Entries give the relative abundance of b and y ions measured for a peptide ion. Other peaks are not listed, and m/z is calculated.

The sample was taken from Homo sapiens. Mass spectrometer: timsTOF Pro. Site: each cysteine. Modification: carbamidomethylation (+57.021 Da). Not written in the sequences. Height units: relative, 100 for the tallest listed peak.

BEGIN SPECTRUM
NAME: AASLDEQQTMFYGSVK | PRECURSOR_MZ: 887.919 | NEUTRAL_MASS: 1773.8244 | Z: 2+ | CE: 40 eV
587.27	100% [b6]
458.22	98% [b5]
700.37	89% [y6]
843.38	89% [b8]
1060.51	85% [y9]
1317.61	83% [y11]
1188.57	78% [y10]
390.23	73% [y4]
553.30	67% [y5]
932.45	65% [y8]
831.41	63% [y7]
715.33	51% [b7]
1075.47	34% [b10]
944.43	33% [b9]
END SPECTRUM

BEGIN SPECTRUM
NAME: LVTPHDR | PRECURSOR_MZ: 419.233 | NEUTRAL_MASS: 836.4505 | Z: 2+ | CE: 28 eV
524.26	100% [y4]
724.37	81% [y6]
625.31	68% [y5]
427.20	61% [y3]
213.16	35% [b2]
END SPECTRUM

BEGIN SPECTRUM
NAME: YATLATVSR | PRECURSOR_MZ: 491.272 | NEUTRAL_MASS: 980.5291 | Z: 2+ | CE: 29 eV
747.44	100% [y7]
646.39	82% [y6]
533.30	69% [y5]
462.27	40% [y4]
336.16	30% [b3]
235.11	29% [b2]
262.15	25% [y2]
818.47	25% [y8]
621.32	20% [b6]
361.22	13% [y3]
END SPECTRUM

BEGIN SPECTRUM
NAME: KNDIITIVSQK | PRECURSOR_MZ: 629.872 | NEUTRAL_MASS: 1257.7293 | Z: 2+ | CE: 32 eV
362.20	100% [y3]
1016.60	88% [y9]
798.47	77% [b7]
897.54	71% [b8]
461.27	70% [y4]
675.40	69% [y6]
685.39	64% [b6]
1112.63	55% [b10]
471.26	50% [b4]
584.34	49% [b5]
901.57	47% [y8]
788.49	42% [y7]
574.36	42% [y5]
1130.64	36% [y10]
358.17	30% [b3]
END SPECTRUM

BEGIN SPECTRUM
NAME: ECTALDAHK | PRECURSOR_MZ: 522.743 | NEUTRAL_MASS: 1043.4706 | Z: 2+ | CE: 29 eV
755.40	100% [y7]
654.36	93% [y6]
915.44	42% [y8]
470.24	35% [y4]
583.32	19% [y5]
391.13	11% [b3]
END SPECTRUM

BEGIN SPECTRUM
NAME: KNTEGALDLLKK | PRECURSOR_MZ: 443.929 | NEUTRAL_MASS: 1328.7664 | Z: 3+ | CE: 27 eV
400.77	100% [y7++]
616.40	70% [y5]
601.29	67% [b6]
857.55	55% [y8]
501.38	52% [y4]
729.49	51% [y6]
530.26	34% [b5]
714.38	32% [b7]
528.29	32% [b10++]
829.41	29% [b8]
388.29	24% [y3]
END SPECTRUM

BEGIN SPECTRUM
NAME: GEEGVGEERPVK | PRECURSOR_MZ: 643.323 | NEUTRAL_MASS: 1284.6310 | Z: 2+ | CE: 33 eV
814.44	100% [y7]
970.53	89% [y9]
472.20	52% [b5]
499.34	48% [y4]
1139.53	47% [b11]
373.14	46% [b4]
757.42	46% [y6]
628.38	42% [y5]
658.27	38% [b7]
1099.57	36% [y10]
943.41	33% [b9]
913.51	29% [y8]
END SPECTRUM

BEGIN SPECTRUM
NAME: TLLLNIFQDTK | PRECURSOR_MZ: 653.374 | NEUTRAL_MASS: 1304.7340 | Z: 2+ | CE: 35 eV
491.25	100% [y4]
1091.61	93% [y9]
638.31	92% [y5]
865.44	83% [y7]
978.53	82% [y8]
END SPECTRUM

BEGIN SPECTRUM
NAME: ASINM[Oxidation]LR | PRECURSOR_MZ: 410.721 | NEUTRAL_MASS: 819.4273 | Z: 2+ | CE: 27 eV
549.28	100% [y4]
288.20	69% [y2]
435.24	51% [y3]
749.40	46% [y6]
662.37	32% [y5]
END SPECTRUM

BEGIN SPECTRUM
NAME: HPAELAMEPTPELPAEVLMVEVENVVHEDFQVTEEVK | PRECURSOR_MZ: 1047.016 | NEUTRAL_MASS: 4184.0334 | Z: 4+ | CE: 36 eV
963.49	100% [b18++]
1554.78	80% [y27++]
652.30	75% [b12++]
708.85	70% [b13++]
906.95	69% [b17++]
1065.02	66% [y18++]
879.40	62% [b8]
619.32	54% [b6]
1094.54	54% [y9]
1077.50	32% [b10]
END SPECTRUM

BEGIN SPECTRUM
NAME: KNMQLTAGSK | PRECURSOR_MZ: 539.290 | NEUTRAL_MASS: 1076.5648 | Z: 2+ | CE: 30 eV
949.48	100% [y9]
374.19	55% [b3]
576.34	43% [y6]
704.39	32% [y7]
362.20	28% [y4]
835.43	26% [y8]
844.43	20% [b8]
291.17	17% [y3]
END SPECTRUM

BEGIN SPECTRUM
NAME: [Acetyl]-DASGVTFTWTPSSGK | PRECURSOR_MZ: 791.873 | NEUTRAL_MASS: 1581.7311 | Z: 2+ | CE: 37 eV
291.17	100% [y3]
475.25	49% [y5]
576.30	49% [y6]
762.38	36% [y7]
1111.54	31% [y10]
863.43	29% [y8]
1010.49	29% [y9]
END SPECTRUM